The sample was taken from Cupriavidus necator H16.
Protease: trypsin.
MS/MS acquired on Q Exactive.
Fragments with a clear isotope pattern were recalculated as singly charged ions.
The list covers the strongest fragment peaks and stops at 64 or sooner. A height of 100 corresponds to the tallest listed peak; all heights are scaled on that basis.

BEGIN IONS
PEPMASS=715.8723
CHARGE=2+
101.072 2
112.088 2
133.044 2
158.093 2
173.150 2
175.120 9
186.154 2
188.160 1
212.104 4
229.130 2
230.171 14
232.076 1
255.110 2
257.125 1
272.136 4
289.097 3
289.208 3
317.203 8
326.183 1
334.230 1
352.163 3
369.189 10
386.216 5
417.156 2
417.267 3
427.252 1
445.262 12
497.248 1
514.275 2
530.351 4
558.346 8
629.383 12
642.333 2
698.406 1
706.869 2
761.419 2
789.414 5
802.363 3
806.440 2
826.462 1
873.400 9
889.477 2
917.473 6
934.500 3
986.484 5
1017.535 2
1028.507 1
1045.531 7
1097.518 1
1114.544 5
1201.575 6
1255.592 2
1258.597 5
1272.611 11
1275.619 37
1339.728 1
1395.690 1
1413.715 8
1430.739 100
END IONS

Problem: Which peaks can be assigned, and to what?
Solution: 101.072 [imm Q]; 112.088 [imm R-NH3]; 133.044 [imm C(cam)]; 158.093 [y1-NH3]; 175.120 [y1]; 230.171 [whole tag]; 272.136 [y2-NH3]; 289.208 [a1]; 317.203 [b1]; 369.189 [y3-NH3]; 386.216 [y3]; 417.156 [internal-C(cam)QQ]; 417.267 [a2]; 427.252 [b2-H2O]; 445.262 [b2]; 497.248 [y4-NH3]; 514.275 [y4]; 530.351 [a3]; 558.346 [b3]; 629.383 [b4]; 642.333 [y5]; 706.869 [precursor-H2O^2+]; 761.419 [a5]; 789.414 [b5]; 802.363 [y6]; 873.400 [y7]; 889.477 [a6]; 917.473 [b6]; 986.484 [y8]; 1017.535 [a7]; 1028.507 [b7-NH3]; 1045.531 [b7]; 1097.518 [y9-NH3]; 1114.544 [y9]; 1430.739 [precursor]

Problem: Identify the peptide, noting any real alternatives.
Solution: (tmt)-SQIAC(cam)QQPNR 99%

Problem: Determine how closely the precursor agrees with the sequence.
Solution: The theoretical value, m/z 715.8722, yields a relative error of +0.1 ppm.

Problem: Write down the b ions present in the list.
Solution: b1, b2, b3, b4, b5, b6 and b7.